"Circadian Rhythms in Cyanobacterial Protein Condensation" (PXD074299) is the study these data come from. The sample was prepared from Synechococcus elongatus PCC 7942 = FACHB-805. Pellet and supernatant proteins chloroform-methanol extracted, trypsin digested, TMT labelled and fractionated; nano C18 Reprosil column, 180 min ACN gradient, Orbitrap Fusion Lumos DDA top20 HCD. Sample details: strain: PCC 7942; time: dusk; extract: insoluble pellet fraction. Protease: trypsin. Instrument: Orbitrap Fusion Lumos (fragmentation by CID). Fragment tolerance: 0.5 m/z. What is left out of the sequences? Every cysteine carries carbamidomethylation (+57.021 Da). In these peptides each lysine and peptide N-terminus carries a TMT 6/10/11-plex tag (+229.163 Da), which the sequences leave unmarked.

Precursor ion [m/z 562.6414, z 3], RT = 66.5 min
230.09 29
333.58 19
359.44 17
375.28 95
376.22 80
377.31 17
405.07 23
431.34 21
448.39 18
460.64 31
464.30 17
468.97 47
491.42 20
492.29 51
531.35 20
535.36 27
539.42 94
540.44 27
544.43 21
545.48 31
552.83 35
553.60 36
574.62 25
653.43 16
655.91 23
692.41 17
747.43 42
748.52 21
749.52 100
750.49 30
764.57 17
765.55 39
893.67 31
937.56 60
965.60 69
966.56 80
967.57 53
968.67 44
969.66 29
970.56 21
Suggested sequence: SFANCQPIYK (confident, 99%)
Modified residues: only the fixed ones | Formula: C71[13C]8H122N16[15N]2O20S | Error: +0.7 ppm | Bond coverage: 6 of 9 | Measured neutral mass: 1684.902 Da | Order taken from the database: S1-F2, N4-C5, P7-I8
Explained peaks:
y4++	375.28
b5++	405.07
b2	464.30
b3	535.36
y2	539.42
y2 13C	540.44
b8++	574.62
b9++	655.91
y4	749.52
y4 13C	750.49
b6	937.56